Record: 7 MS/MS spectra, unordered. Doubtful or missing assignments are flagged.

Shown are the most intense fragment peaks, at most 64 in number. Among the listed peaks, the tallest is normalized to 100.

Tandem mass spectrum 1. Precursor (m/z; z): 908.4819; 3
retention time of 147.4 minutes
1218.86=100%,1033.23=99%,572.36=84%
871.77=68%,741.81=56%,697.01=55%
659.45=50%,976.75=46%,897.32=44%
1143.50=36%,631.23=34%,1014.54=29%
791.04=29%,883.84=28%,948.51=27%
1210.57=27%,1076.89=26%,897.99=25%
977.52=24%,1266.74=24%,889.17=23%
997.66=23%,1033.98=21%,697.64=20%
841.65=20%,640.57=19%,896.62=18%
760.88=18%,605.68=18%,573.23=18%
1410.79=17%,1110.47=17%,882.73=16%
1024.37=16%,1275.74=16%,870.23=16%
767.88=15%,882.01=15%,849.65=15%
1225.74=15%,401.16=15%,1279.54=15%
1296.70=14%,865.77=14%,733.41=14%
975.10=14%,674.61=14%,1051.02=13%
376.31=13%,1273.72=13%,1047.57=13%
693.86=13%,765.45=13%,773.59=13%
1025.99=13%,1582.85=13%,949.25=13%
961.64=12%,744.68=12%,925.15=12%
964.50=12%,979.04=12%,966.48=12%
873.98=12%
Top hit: (+229.16)-NTSVSMVDFSIAVENQLSGNLLR (good)
Bonds covered: 12 of 22 | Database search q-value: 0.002 | Protein match: FERM, ARHGEF and pleckstrin domain-containing protein 1 (FARP1, Q9Y4F1) | Protein positions: 919-941 | Taxon: Homo sapiens
Annotation: 401.16 = y3; 572.36 = y5; 659.45 = y6; 1014.54 = y9; 1143.50 = y10; 631.23 = b4; 948.51 = b7; 1210.57 = b9; 1410.79 = b11; 741.81 = b12 2+; 791.04 = b13 2+; 976.75 = b16 2+; 1033.23 = b17 2+; 1218.86 = b21 2+; 1296.70 = y12-NH3; 1279.54 = b10-H2O; 697.01 = b11-H2O 2+; 573.23 = y5 M+1

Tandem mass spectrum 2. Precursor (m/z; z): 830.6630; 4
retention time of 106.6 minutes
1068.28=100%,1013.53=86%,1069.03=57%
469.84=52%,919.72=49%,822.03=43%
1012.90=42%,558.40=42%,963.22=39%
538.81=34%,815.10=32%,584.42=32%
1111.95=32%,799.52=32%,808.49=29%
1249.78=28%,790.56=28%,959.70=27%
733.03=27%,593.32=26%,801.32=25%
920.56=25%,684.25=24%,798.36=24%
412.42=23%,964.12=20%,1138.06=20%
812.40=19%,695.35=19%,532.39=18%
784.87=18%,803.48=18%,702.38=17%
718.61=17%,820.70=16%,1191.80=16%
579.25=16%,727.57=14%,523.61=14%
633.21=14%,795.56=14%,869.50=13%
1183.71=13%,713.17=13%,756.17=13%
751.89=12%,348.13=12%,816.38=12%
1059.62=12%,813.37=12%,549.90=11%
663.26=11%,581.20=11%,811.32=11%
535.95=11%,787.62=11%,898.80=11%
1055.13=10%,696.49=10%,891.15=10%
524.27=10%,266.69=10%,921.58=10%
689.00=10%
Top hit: (+229.16)-TVQHQDC(+57.02)SPLSGDYVIEDVQGDDK(+229.16)R (firm)
Bonds covered: 11 of 24 | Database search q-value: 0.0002 | Protein match: eEF1A lysine and N-terminal methyltransferase (METTL13, Q8N6R0) | Protein positions: 385-409 | Taxon: Homo sapiens
Annotation: 532.39 = y2; 266.69 = y2 2+; 702.38 = y10 2+; 751.89 = y11 2+; 891.15 = y13 2+; 919.72 = y14 2+; 963.22 = y15 2+; 1068.28 = y17 2+; 1111.95 = y18 2+; 1191.80 = y19 2+; 558.40 = b3; 695.35 = b4; 348.13 = b4 2+; 469.84 = b6 2+; 549.90 = b7 2+; 593.32 = b8 2+; 412.42 = b5 2+ or b2-H2O; 696.49 = b4 M+1

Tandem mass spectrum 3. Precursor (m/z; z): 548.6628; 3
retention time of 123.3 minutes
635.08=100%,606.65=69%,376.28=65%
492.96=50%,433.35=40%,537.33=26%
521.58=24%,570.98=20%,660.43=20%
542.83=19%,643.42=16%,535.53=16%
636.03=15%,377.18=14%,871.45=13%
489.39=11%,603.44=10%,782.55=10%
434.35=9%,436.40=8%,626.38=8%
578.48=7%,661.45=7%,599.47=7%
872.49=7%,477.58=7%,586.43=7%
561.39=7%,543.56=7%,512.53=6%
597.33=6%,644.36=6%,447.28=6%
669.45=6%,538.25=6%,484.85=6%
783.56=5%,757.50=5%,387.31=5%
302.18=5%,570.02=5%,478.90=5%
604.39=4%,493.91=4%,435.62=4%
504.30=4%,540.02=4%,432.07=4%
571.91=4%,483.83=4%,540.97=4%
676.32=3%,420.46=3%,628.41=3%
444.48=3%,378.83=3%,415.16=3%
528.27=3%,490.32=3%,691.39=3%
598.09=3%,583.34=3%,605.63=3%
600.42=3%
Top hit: (+229.16)-GVEIENLGNLK(+229.16) (firm)
Bonds covered: 7 of 10 | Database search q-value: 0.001 | Protein match: Nuclear receptor coactivator 4 (NCOA4, Q13772) | Protein positions: 357-367 | Taxon: Homo sapiens
Annotation: 376.28 = y1; 489.39 = y2; 603.44 = y3; 660.43 = y4; 387.31 = y5 2+; 628.41 = b4; 757.50 = b5; 871.45 = b6; 436.40 = b6 2+; 492.96 = b7 2+; 521.58 = b8 2+; 635.08 = b10 2+; 643.42 = y4-NH3; 542.83 = prec-H2O 3+; 377.18 = y1 M+1; 490.32 = y2 M+1; 604.39 = y3 M+1; 644.36 = y4-NH3 M+1; 661.45 = y4 M+1; 872.49 = b6 M+1

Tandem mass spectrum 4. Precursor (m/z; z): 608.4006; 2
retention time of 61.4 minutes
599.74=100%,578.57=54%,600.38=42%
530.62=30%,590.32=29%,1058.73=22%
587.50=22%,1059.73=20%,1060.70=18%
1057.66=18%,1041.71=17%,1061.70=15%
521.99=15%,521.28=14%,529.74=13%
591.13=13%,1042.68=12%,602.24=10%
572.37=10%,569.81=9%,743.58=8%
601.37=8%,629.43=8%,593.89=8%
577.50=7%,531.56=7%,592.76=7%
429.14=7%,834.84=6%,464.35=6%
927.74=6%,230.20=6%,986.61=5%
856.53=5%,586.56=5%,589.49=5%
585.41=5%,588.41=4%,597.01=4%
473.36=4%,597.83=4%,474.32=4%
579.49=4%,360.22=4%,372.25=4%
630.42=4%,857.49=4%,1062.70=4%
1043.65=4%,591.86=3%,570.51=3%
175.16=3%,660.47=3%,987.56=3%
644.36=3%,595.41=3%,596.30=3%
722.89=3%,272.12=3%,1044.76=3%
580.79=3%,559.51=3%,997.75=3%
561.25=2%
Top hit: (+229.16)-K(+229.16)GVLANR (firm)
Bonds covered: 6 of 6 | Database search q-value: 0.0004 | Protein match: Dehydrogenase/reductase SDR family member 2, mitochondrial (DHRS2, Q13268) | Protein positions: 31-37 | Taxon: Homo sapiens
Annotation: 175.16 = y1; 360.22 = y3; 473.36 = y4; 572.37 = y5; 629.43 = y6; 587.50 = b1; 644.36 = b2; 743.58 = b3; 856.53 = b4; 927.74 = b5; 1041.71 = b6; 272.12 = y2-NH3; 559.51 = a1; 599.74 = prec-H2O 2+; 600.38 = prec-NH3 2+; 588.41 = b1 M+1; 630.42 = y6 M+1; 1042.68 = b6 M+1

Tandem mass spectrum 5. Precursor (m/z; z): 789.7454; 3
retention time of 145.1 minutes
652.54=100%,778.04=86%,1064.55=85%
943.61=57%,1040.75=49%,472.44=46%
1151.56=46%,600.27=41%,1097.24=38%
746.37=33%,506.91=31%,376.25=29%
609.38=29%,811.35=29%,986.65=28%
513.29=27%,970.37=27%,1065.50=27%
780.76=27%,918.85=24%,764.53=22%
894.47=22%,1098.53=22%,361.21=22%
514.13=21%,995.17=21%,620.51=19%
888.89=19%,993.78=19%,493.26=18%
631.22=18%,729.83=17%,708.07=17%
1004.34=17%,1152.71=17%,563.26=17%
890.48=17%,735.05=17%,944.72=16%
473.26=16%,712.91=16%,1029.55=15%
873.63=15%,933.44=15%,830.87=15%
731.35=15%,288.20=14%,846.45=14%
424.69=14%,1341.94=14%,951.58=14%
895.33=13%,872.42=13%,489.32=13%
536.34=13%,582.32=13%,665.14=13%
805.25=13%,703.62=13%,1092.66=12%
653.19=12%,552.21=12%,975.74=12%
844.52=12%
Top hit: (+229.16)-VAISPFVC(+57.02)LSGNFDDDLLR (firm)
Bonds covered: 9 of 18 | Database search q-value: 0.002 | Protein match: Probable ATP-dependent RNA helicase DDX60 (DDX60, Q8IY21) | Protein positions: 1584-1602 | Taxon: Homo sapiens
Annotation: 288.20 = y2; 631.22 = y5; 746.37 = y6; 1064.55 = y9; 1151.56 = y10; 712.91 = y12 2+; 513.29 = b3; 844.52 = b6; 943.61 = b7; 472.44 = b7 2+; 652.54 = b10 2+; 811.35 = b13 2+; 1040.75 = b17 2+; 1097.24 = b18 2+; 600.27 = b4 or b9-H2O 2+; 944.72 = b7 M+1; 1065.50 = y9 M+1; 1152.71 = y10 M+1

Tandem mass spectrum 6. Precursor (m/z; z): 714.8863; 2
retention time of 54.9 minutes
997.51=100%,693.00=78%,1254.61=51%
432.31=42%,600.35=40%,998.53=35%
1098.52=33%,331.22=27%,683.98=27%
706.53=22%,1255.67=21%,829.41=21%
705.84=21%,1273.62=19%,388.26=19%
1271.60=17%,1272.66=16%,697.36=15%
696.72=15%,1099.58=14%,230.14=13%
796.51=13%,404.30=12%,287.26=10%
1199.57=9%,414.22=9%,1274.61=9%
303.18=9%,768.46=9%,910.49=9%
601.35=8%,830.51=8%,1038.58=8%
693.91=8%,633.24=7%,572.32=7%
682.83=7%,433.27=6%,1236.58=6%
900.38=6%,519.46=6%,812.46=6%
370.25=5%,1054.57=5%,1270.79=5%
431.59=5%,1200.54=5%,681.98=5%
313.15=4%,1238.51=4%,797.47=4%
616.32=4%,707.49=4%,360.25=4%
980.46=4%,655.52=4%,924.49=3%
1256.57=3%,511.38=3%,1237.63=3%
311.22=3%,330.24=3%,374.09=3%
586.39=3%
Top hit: (+229.16)-TTPAPVNQTDR (firm)
Bonds covered: 9 of 10 | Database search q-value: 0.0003 | Protein match: Neuron navigator 1 (NAV1, Q8NEY1) | Protein positions: 726-736 | Taxon: Homo sapiens
Annotation: 633.24 = y5; 829.41 = y7; 900.38 = y8; 997.51 = y9; 1098.52 = y10; 331.22 = b1; 432.31 = b2; 600.35 = b4; 697.36 = b5; 796.51 = b6; 910.49 = b7; 1038.58 = b8; 1254.61 = b10; 374.09 = y3-NH3; 616.32 = y5-NH3; 812.46 = y7-NH3; 980.46 = y9-NH3; 414.22 = b2-H2O; 511.38 = b3-H2O; 1236.58 = b10-H2O; 303.18 = a1; 404.30 = a2; 572.32 = a4; 768.46 = a6; 705.84 = prec-H2O 2+; 433.27 = b2 M+1; 601.35 = b4 M+1; 797.47 = b6 M+1; 830.51 = y7 M+1; 998.53 = y9 M+1; 1099.58 = y10 M+1; 1255.67 = b10 M+1

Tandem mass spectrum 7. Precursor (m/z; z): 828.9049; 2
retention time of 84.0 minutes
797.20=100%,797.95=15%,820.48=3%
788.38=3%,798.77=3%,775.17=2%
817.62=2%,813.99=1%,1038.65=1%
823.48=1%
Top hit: (+229.16)-NFQTTC(+57.02)GM(+15.99)SLPR (tentative)
Annotation: no assignments

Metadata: Sample: Homo sapiens. The study used BioID2 proximity labeling in intact cells to find proteins that selectively interact with the GTP-bound (active) form of Gαi1. Biotinylated proteins from cells expressing BioID2-tagged Gαi1 constructs, including a constitutively active mutant, were compared by TMT 10-plex quantitative proteomics. All conditions are multiplexed in one pooled, fractionated sample. Enzymatic digestion was performed using trypsin. Peptides were fragmented with CID and the spectra were recorded on Orbitrap Fusion. Expect fragment mass errors of up to 0.5 m/z.